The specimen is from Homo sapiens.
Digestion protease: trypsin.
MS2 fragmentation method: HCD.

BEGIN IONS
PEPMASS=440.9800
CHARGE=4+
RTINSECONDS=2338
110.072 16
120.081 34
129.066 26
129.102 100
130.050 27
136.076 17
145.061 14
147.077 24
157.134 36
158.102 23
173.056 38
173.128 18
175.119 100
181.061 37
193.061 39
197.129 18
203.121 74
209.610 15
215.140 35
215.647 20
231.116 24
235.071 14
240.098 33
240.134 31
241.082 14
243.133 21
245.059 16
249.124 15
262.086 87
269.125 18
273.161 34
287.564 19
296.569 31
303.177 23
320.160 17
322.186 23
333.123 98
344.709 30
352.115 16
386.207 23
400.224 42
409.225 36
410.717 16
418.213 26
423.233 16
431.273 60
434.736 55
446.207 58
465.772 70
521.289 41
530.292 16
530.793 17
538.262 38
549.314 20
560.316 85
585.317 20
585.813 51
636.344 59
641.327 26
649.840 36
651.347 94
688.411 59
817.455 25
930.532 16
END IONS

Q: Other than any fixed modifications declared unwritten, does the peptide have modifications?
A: Yes. To be listed: oxidation on M2.

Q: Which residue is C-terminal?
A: Residue: arginine (R).

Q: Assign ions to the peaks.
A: y1 +R at 175.119, y2 +Q at 303.177, y3 +K at 431.273, y4 +E at 560.316, y5 +K at 688.411, y5++ at 344.709, y6 +E at 817.455, y7 +L at 930.532, y7++ at 465.772, y8++ +E at 530.292, b2 +NM[+15.9949] at 262.086, b3 +A at 333.123, b4 +I at 446.207, y6-H2O++ at 400.224, y8-H2O++ at 521.289, y9-H2O++ at 585.317, y9-NH3++ at 585.813, y10-NH3++ at 649.840, b2-NH3 at 245.059, b3-CH4SO at 269.125, a4 at 418.213, int(EL-CO) at 215.140, int(EL) at 243.133, y8++ isotope at 530.793

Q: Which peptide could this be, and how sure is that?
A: NM[+15.9949]AIQQELEKEKQR
Match confidence: very strong, 99%

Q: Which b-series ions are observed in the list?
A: b2, b3 and b4.